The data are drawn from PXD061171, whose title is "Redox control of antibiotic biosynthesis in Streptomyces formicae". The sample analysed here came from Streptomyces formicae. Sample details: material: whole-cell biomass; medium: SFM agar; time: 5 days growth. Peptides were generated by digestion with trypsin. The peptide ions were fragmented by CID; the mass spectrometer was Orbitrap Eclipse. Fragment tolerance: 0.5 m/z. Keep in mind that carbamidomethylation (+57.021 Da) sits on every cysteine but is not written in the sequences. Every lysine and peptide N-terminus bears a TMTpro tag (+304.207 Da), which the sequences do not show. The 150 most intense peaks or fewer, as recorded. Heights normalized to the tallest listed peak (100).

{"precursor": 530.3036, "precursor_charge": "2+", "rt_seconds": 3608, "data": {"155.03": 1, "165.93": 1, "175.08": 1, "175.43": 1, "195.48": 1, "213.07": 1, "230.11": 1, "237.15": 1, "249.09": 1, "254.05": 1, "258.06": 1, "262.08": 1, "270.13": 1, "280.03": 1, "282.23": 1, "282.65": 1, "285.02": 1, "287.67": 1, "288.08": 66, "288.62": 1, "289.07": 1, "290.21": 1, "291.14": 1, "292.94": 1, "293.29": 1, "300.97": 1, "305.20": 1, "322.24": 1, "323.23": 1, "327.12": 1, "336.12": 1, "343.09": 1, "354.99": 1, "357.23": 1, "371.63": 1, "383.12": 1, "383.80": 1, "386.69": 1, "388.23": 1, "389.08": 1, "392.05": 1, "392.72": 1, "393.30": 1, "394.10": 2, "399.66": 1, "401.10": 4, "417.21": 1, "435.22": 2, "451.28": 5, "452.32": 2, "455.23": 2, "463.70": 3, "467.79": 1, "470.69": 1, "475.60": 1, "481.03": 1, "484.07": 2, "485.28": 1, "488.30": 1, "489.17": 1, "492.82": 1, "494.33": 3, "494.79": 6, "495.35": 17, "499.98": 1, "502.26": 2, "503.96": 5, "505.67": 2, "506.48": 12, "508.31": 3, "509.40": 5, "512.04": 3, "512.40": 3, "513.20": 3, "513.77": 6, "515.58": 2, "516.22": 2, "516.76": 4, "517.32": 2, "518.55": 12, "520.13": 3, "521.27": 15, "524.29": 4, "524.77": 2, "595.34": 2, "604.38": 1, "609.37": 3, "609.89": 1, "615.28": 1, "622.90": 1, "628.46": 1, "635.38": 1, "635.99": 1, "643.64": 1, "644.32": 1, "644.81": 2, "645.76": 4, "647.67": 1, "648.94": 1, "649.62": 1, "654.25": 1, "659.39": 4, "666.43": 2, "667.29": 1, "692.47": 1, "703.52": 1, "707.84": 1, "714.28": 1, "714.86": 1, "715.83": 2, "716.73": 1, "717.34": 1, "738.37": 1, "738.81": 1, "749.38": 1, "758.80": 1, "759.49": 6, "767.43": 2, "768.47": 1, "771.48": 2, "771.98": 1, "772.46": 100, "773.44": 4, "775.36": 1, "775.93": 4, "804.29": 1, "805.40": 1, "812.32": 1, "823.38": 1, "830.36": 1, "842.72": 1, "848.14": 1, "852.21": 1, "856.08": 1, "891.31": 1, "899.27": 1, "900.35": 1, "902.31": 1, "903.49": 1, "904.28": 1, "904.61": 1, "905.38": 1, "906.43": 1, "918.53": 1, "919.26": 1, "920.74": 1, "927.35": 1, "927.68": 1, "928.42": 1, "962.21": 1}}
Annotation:
288.08 y(3) +PGD
401.10 y(4) +L
659.39 b(4)
772.46 b(5) +L
521.27 p-H2O++
773.44 b(5) 13C
Best match: SAPVLPGD (prob. 90%)
Formula: C41[13C]7H79N9[15N]2O15
Theoretical neutral mass: 1058.5933 Da
Precursor error: -0.6 ppm
Matched intensity: 48%
Backbone bonds with an ion: 2 of 7
Source protein: Tricorn protease homolog (KY5_2665c, A0A291Q885)
Protein's organism: Streptomyces formicae
Observed mass: 1058.593 Da